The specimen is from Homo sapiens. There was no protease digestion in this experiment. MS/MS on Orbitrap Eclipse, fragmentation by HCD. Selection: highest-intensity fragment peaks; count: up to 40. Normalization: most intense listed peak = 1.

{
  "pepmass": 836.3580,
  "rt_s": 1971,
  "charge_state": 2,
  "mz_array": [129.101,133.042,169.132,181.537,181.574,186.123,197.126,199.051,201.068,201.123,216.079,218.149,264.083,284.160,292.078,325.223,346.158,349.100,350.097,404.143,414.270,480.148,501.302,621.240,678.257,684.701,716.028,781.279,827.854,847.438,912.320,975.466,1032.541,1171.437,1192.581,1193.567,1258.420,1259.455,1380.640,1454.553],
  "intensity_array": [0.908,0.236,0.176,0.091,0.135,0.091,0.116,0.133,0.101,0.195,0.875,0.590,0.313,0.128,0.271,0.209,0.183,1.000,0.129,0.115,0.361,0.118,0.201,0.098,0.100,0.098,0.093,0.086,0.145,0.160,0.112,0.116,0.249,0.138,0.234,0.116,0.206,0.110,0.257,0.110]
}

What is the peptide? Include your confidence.
- C(cam)MGMC(cam)GKSC(cam)VSPVKA [0.99]

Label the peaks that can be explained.
349.100 [b3]; 218.149 [y2]; 414.270 [y4]; 264.083 [a2]; 292.078 [b2]; 1380.640 [y13]; 1032.541 [y10]; 133.042 [a1]; 1192.581 [y11]; 325.223 [int(PVK)]; 501.302 [y5]; 201.123 [y2-NH3]; 847.438 [y8]; 827.854 [p-NH3++]; 284.160 [int(VSP)]; 404.143 [b7-H2O++]; 912.320 [b8]; 1454.553 [b13]; 678.257 [b12++]; 186.123 [int(GK)]

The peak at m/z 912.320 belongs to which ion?
The ion b8 gives the peak at m/z 912.320; it corresponds to the first 8 residues (CMGMCGKS), charge 1+.

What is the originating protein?
Antileukoproteinase (SLPI, P03973), residues 118 to 132.

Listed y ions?
y2, y4, y5, y8, y10, y11 and y13.